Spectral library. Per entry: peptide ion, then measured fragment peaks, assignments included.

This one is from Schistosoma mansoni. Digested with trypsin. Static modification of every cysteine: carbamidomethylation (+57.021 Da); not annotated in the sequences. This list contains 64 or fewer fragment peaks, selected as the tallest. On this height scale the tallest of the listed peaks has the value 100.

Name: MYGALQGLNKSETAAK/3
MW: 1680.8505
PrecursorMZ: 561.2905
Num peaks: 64
120.081 5
129.066 6 GA internal
129.103 37 y1-H2O
130.087 18 y1-NH3
131.118 5
136.076 41 imm(Y)
140.071 2
146.060 5
147.113 27 y1
148.076 9
157.134 3
175.119 9
193.097 4 YG-CO internal
197.129 3
198.619 6
200.140 5 y2-H2O
201.123 4 y2-NH3
213.087 2
218.150 15 y2
221.092 12 YG internal
222.095 40
226.119 7
242.150 20 LQ internal
259.177 2
267.116 100 a2
289.188 5 y3
292.129 18 YGA internal
295.112 5 b2
299.172 5 LQG internal
352.133 6 b3
367.209 3
371.155 6
377.219 6
390.234 12 y4
405.215 4 YGAL internal
410.205 4
430.279 4
519.280 3 y5
534.239 3
590.307 4
606.310 23 y6
653.254 3
677.341 33
719.321 3
734.402 11 y7
774.379 6
776.413 9
801.412 3
831.419 3 y8-NH3
832.409 4
848.448 30 y8
873.438 3
891.435 17
961.529 10 y9
989.475 3
992.481 7
998.527 3
1000.540 5 y10-H2O
1018.554 69 y10
1129.581 24 y11-NH3
1146.606 6 y11
1387.750 12 y14
1602.026 6
1602.266 5
Probability correct: 0.99